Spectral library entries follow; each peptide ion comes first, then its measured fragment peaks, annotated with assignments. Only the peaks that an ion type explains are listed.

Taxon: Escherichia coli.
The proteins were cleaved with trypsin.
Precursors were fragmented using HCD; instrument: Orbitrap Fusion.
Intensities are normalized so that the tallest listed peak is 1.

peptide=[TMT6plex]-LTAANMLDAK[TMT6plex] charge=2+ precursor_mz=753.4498
315.266[0.36] [a1]
343.260[0.61] [b1]
376.282[0.57] [y1]
444.308[0.25] [b2]
447.319[1.00] [y2]
515.345[0.23] [b3]
562.347[0.24] [y3]
586.382[0.24] [b4]
675.430[0.19] [y4]
700.426[0.25] [b5]
744.944[0.22] [precursor-17(2+)]
831.463[0.12] [b6]
920.515[0.13] [y6]
991.551[0.14] [y7]
1059.578[0.16] [b8]
Certainty: high

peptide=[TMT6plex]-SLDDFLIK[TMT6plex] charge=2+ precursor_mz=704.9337
120.081[0.05] [F immonium]
289.214[0.11] [a1]
317.208[0.31] [b1]
376.282[0.76] [y1]
402.298[0.09] [a2]
430.293[0.15] [b2]
489.366[0.39] [y2]
545.320[0.51] [b3]
602.450[0.22] [y3]
642.336[0.03] [b4-18]
660.347[1.00] [b4]
695.927[0.21] [precursor-18(2+)]
749.518[0.51] [y4]
779.420[0.08] [a5]
807.415[0.48] [b5]
864.545[0.33] [y5]
892.503[0.16] [a6]
902.489[0.03] [b6-18]
920.498[0.64] [b6]
979.572[0.17] [y6]
1005.587[0.05] [a7]
1033.582[0.33] [b7]
1092.656[0.12] [y7]
Certainty: high

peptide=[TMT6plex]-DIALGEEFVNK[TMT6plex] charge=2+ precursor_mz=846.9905
120.081[0.03] [F immonium]
187.071[0.03] [internal GE]
300.155[0.03] [internal LGE]
316.114[0.04] [internal GEE]
345.203[1.00] [b1]
376.282[0.36] [y1]
430.292[0.34] [a2]
458.287[0.61] [b2]
473.298[0.07] [y2-17]
490.325[0.57] [y2]
501.329[0.11] [a3]
529.324[0.95] [b3]
589.393[0.27] [y3]
614.414[0.13] [a4]
642.408[0.47] [b4]
699.430[0.21] [b5]
736.461[0.31] [y4]
800.477[0.09] [a6]
828.472[0.33] [b6]
837.983[0.19] [precursor-18(2+)]
865.503[0.22] [y5]
929.519[0.08] [a7]
957.514[0.47] [b7]
994.546[0.12] [y6]
1034.542[0.04] [y7-17]
1051.567[0.62] [y7]
1076.587[0.10] [a8]
1104.582[0.38] [b8]
1164.651[0.33] [y8]
1175.655[0.04] [a9]
1203.651[0.22] [b9]
1235.689[0.35] [y9]
1317.694[0.12] [b10]
1348.772[0.18] [y10]
Certainty: high